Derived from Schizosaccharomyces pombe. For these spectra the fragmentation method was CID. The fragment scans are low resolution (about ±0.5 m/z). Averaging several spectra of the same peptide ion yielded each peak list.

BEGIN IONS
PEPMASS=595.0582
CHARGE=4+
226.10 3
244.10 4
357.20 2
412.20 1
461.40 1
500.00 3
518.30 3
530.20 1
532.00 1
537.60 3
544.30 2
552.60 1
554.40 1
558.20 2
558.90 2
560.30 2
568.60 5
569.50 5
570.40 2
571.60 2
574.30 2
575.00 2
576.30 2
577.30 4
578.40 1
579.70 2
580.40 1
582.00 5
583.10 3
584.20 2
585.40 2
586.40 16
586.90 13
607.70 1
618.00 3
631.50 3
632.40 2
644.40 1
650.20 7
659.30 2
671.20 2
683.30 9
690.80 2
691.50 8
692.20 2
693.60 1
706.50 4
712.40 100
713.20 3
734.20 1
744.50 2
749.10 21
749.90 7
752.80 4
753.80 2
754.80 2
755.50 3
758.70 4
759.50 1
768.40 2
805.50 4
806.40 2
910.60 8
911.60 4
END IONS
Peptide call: NESVKPIIDFM[+15.9949]SDHVELFIK (prob. 0.99)
Mods: oxidation on M11
Molecular formula: C108H169N25O33S
Calculated monoisotopic mass: 2376.2035 Da
Marked peaks:
  226.10 b2-H2O+
  244.10 b2+
  558.20 b5+
  618.00 y10++
  683.30 y17+++
  691.50 y11++
  712.40 y18+++
  749.10 y12++
  805.50 y13++
  910.60 y15++